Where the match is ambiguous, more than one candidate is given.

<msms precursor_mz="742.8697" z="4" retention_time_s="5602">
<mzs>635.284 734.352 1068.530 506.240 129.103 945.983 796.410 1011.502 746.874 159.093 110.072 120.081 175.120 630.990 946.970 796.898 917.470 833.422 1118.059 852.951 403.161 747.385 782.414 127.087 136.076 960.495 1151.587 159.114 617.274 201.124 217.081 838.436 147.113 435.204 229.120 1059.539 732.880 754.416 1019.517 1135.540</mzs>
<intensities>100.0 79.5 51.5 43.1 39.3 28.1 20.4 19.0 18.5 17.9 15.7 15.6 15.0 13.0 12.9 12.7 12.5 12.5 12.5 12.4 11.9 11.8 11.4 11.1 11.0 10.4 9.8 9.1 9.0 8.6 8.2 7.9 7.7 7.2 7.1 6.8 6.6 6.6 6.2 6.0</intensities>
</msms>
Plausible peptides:
1) TDWLDGKHVVFGHVIEGMNVVEAMER - high
Formula: C131H202N36O39S2 | Monoisotopic mass: 2967.4371 Da | Explained intensity: 76% | Bonds covered: 15 of 25 | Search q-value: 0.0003 | Protein's organism: Pogona vitticeps | Measured neutral mass: 2967.450 Da | Order taken from the database: T1-D2, L4-V10, F11-H13, M24-E25
Fragment ions: 635.284 y(5), 734.352 y(6), 1068.530 b(19)++, 506.240 y(4), 945.983 b(17)++, 796.410 b(14)++, 1011.502 b(18)++, 746.874 b(13)++, 159.093 W immonium, 110.072 H immonium, 120.081 F immonium, 175.120 y(1), 630.990 b(17)+++, 917.470 b(16)++, 833.422 y(7), 1118.059 b(20)++, 852.951 b(15)++, 403.161 b(3), 1151.587 b(10), 617.274 y(5)-H2O, 201.124 int LD-CO, 217.081 b(2), 435.204 y(3), 229.120 int LD

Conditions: The study's record names Anolis carolinensis and Pogona vitticeps. Recorded for this sample: material: back skin. Cleavage enzyme: trypsin. Peptides were fragmented with HCD and the spectra were recorded on Orbitrap Exploris 480.